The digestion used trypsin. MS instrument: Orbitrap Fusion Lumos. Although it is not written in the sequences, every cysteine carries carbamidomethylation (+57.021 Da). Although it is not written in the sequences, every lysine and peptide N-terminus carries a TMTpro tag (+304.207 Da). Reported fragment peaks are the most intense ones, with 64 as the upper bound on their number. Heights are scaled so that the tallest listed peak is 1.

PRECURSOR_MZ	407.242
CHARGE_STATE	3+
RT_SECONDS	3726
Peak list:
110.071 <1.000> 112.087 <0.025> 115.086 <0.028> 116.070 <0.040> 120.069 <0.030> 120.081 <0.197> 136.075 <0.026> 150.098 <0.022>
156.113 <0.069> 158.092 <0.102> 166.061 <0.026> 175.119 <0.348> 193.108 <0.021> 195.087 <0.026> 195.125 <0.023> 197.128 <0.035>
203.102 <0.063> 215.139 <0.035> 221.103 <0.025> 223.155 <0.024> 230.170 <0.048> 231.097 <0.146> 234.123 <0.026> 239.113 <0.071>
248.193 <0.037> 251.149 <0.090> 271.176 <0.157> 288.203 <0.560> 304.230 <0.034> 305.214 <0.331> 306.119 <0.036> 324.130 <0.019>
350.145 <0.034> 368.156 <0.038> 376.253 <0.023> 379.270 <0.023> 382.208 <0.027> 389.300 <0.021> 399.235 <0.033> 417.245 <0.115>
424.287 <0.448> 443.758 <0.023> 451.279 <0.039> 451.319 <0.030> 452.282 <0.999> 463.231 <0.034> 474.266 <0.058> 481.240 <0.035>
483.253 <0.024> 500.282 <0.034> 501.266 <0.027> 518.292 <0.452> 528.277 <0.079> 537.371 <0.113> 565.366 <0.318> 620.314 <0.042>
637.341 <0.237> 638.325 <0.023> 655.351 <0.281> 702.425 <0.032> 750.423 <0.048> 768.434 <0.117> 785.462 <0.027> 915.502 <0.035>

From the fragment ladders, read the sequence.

The precursor is at m/z 407.242, its charge is 3+, and its neutral mass is 1218.704 Da.

From a start of water plus a proton (19.018), the y ions read from the C-terminal end:
y1 175.119: +156.101 = R
y2 288.203: +113.084 = L/I
y3 417.245: +129.042 = E
y4 518.292: +101.047 = T
y5 655.351: +137.059 = H
y6 768.434: +113.083 = L/I
Step from the last y ion to MH+: 451.28 = F with the terminal +304.21

The b ladder begins at 1.007 (a proton) and is read from the N-terminus:
b1 452.282: +451.275 = F with the terminal +304.21
b2 565.366: +113.084 = L/I
b3 702.425: +137.059 = H

Spectrum assigned to FLHTEIR (calc. 1218.705 Da). The mass differences alone cannot distinguish L from I.

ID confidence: 0.99
Labelled peaks: 110.071 immonium H; 112.087 immonium R-NH3; 120.081 immonium F; 158.092 y1-NH3; 175.119 y1; 203.102 TE-CO internal; 221.103 HT-H2O internal; 223.155 LH-CO internal; 231.097 TE internal; 239.113 HT internal; 251.149 LH internal; 271.176 y2-NH3; 288.203 y2; 305.214 whole tag; 350.145 HTE-H2O internal; 368.156 HTE internal; 399.235 y3-H2O; 417.245 y3; 424.287 a1; 452.282 b1; 481.240 LHTE internal; 500.282 y4-H2O; 501.266 y4-NH3; 518.292 y4; 537.371 a2; 565.366 b2; 637.341 y5-H2O; 638.325 y5-NH3; 655.351 y5; 702.425 b3; 750.423 y6-H2O; 768.434 y6; 785.462 b4-H2O